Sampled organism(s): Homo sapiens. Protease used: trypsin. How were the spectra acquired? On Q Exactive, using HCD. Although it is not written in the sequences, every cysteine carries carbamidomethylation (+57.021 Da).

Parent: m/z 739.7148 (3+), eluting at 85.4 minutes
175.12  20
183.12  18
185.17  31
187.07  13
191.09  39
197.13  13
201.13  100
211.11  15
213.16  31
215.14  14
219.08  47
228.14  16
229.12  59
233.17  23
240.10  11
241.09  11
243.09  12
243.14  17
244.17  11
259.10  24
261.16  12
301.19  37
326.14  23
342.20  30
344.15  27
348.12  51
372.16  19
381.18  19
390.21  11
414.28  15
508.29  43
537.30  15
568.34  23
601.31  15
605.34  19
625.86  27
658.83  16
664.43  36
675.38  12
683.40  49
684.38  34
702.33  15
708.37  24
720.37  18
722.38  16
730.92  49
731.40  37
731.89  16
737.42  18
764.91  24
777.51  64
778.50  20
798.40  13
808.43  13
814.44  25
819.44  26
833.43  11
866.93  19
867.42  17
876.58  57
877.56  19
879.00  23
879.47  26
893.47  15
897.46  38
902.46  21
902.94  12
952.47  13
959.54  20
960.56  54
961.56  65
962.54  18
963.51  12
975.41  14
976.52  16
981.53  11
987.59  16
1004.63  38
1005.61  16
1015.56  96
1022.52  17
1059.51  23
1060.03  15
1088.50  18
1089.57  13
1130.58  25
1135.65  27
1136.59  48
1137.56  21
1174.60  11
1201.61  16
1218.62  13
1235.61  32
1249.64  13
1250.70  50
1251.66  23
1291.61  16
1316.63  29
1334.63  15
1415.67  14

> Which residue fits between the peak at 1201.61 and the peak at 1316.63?
Spacing 115.02 -> aspartate (D), residue mass 115.03.

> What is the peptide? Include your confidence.
* SMEIEVLVDADPVVDSSQKR (confident)

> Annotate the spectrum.
- y(1), 175.12
- a(2), 191.09
- b(2), 219.08
- internal IEV, 342.20
- b(3), 348.12
- y(9)++, 508.29
- y(11)++, 601.31
- y(5), 605.34
- y(12)++, 658.83
- y(13)++, 708.37
- y(6), 720.37
- y(14)++, 764.91
- y(15)++, 814.44
- y(7), 819.44
- y(9), 1015.56
- y(10), 1130.58
- y(11), 1201.61
- y(12), 1316.63

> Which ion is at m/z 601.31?
Peak m/z 601.31 -> y(11)++: the last 11 residues (ADPVVDSSQKR), charge 2+.

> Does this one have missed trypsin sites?
Cleavage was missed after K19, for a total of 1.

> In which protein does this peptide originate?
Cytosolic acyl coenzyme A thioester hydrolase (ACOT7, O00154), residues 303 to 322.